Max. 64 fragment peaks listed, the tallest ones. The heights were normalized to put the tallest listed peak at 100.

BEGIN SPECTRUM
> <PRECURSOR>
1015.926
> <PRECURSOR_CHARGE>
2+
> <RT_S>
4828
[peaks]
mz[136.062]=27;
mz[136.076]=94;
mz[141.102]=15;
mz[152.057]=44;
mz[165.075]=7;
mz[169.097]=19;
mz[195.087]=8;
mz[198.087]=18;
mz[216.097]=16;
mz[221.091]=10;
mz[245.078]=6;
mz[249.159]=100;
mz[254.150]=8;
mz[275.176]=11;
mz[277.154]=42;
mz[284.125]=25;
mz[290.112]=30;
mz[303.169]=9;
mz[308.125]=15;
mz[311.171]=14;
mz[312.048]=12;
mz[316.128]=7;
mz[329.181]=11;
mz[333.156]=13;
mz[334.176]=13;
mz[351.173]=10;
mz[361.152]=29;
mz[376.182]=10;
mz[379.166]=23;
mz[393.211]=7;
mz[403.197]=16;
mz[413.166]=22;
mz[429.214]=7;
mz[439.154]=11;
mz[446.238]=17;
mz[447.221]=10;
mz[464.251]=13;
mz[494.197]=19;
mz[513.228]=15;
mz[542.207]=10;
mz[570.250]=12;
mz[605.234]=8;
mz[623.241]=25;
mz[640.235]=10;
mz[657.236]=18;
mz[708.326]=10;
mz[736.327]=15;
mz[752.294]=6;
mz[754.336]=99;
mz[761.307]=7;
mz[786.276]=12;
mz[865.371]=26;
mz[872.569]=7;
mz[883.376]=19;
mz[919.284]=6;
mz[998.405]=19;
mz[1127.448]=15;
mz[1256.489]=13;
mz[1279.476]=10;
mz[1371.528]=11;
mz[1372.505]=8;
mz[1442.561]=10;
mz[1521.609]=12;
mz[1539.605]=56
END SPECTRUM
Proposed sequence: LYGSAPADEEDEPSGHDEL
Estimated confidence: 0.99
Other candidates: none in contention
Chemical formula: C85H123N21O37; Calculated monoisotopic mass: 2029.8389 Da; Share of listed intensity explained: 70%; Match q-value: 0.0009
Explained peaks: 513.228 y4, 570.250 y5, 754.336 y7, 883.376 y8, 998.405 y9, 1127.448 y10, 1256.489 y11, 1371.528 y12, 1442.561 y13, 1539.605 y14, 277.154 b2, 334.176 b3, 736.327 y7-H2O, 865.371 y8-H2O, 1521.609 y14-H2O, 761.307 y14-H2O²⁺, 403.197 b4-H2O, 249.159 a2, 141.102 int AP-CO, 169.097 int AP, 195.087 int GH, 198.087 int GSA-H2O, 216.097 int GSA, 221.091 int YG, 245.078 int DE, 284.125 int PAD, 290.112 int YGS-H2O, 308.125 int YGS, 413.166 int PADE, 439.154 int GHDE, 494.197 int PSGHD, 542.207 int PADEE, 623.241 int PSGHDE, 657.236 int PADEED, 136.076 imm. Y

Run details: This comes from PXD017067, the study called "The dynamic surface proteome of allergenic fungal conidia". Sample conditions: strain: CEA10; material: resting conidia. Protease used: trypsin. Which instrument? Q Exactive.